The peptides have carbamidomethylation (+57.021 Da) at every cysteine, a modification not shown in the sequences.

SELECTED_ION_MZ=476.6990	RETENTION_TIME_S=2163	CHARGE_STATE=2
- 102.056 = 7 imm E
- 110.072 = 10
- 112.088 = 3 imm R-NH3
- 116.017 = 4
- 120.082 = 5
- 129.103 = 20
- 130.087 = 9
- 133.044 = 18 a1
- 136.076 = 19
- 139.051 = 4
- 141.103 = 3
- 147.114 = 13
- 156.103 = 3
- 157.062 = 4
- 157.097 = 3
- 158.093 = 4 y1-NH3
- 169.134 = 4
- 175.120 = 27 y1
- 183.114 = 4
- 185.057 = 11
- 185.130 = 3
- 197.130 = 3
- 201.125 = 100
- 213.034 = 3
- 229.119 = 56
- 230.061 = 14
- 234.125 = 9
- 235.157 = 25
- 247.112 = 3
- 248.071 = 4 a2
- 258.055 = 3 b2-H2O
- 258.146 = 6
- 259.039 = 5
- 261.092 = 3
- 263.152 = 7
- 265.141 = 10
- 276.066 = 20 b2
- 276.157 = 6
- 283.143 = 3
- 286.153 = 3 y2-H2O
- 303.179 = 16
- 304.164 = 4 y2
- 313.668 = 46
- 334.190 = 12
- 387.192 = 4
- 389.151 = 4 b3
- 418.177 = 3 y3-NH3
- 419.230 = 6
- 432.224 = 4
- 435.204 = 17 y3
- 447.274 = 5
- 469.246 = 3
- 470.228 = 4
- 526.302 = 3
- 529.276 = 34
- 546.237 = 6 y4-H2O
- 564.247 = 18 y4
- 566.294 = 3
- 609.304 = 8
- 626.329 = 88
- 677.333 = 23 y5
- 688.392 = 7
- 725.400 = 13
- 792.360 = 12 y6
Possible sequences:
1. CDLEMER [99%]
Theoretical neutral mass: 951.3790 Da; Precursor error: +4.7 ppm; Explained intensity: 22%; Bond coverage: 6 of 6; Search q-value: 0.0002; Source protein: Ras-like protein 1 (RAS1, Q59XU5); Measured neutral mass: 951.383 Da
Probable co-eluting peptide: DIVPPEQR/2 at m/z 477.26, with 229.119 is b2, 303.179 is y2, 432.224 is y3, 529.276 is y4, 626.329 is y5, 725.400 is y6

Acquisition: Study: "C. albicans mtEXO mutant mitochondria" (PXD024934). Sample from Candida albicans. Sample details: material: isolated mitochondria; extract: FASP trypsin digest. The proteins underwent trypsin digestion. How were the spectra acquired? On LTQ Orbitrap Elite, using HCD.